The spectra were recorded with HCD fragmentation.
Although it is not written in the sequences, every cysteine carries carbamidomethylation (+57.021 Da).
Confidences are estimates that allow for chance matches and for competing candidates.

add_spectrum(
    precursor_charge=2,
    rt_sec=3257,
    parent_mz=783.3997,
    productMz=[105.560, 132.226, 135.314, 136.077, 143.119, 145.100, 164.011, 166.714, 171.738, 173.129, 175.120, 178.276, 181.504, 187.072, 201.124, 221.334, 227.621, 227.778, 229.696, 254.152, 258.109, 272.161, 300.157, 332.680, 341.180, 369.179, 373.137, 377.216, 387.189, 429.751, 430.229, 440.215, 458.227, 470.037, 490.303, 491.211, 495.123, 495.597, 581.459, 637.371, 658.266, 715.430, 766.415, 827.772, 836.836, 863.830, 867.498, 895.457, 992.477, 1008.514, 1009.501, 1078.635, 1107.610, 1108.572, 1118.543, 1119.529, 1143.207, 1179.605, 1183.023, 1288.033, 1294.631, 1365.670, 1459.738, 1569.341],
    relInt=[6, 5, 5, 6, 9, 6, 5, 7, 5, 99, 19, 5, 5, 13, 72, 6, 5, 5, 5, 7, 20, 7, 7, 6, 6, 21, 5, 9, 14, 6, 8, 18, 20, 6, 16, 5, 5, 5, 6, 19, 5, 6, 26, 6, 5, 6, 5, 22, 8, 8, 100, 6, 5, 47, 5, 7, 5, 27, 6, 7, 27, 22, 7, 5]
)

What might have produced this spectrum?
SLADAVNQ(deam)EFLTTR (high)

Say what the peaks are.
173.129 a2
175.120 y1
187.072 int(AD)
201.124 b2
254.152 b3-H2O
258.109 int(ADA)
272.161 b3
300.157 int(LAD)
369.179 b4-H2O
373.137 int(NQ(deam)E)
377.216 y3
387.189 b4
430.229 a5
440.215 b5-H2O
458.227 b5
490.303 y4
637.371 y5
766.415 y6
895.457 y7
992.477 y8-NH3
1009.501 y8
1108.572 y9
1179.605 y10
1294.631 y11
1365.670 y12

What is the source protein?
Desmin (DES, P17661), residues 92 to 105.

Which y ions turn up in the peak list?
y1, y3, y4, y5, y6, y7, y8, y9, y10, y11 and y12.